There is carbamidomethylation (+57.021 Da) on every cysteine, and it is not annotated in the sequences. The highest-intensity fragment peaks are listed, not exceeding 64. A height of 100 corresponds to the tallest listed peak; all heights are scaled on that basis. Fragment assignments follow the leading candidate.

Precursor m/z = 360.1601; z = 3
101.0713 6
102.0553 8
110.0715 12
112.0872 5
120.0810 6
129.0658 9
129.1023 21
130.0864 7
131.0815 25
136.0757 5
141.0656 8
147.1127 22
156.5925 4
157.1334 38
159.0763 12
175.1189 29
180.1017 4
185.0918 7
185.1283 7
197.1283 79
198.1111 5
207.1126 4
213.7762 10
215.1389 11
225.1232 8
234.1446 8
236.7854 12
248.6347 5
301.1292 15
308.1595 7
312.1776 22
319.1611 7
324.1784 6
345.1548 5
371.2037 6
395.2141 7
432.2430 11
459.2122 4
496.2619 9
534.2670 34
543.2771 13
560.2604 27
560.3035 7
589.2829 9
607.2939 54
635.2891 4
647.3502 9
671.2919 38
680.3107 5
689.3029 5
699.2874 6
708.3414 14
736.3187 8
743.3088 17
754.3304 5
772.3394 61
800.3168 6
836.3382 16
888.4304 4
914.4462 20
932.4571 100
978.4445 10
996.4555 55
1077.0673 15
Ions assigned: a(1) = 102.0553, imm(H) = 110.0715, imm(R-NH3) = 112.0872, y(2)²⁺ = 156.5925, y(1) = 175.1189, a(2) = 215.1389, b(2)-H2O = 225.1232, y(2) = 312.1776, y(5)²⁺ = 345.1548, y(3)-CH4SO = 395.2141, y(3) = 459.2122, y(4)-CH4SO = 496.2619, y(4) = 560.2604, y(5)-H2O = 671.2919, y(5) = 689.3029, y(6)-CH4SO = 772.3394, y(6) = 836.3382
Putative peptide: ELM(+15.99)ETM(+15.99)HR
Confidence: 0.99
Also possible: none
Modifications: oxidation on M3 and oxidation on M6
Intensity explained: 27%
Cleavages seen: 6 of 7
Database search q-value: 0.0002
Protein: Vacuolar protein sorting-associated protein 28 homolog (VPS28, Q9UK41)

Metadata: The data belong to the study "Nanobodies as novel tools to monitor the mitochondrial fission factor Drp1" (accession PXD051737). organism=Homo sapiens. Conditions of this sample: strain: U2OS; material: cell lysate pull-down (bound fraction); extract: nanotrap immunoprecipitation. Proteins were proteolysed with trypsin. Measurements were performed with Q Exactive HF as the instrument. Multiply charged fragments may be listed at their singly charged m/z, since the data were charge-deconvoluted.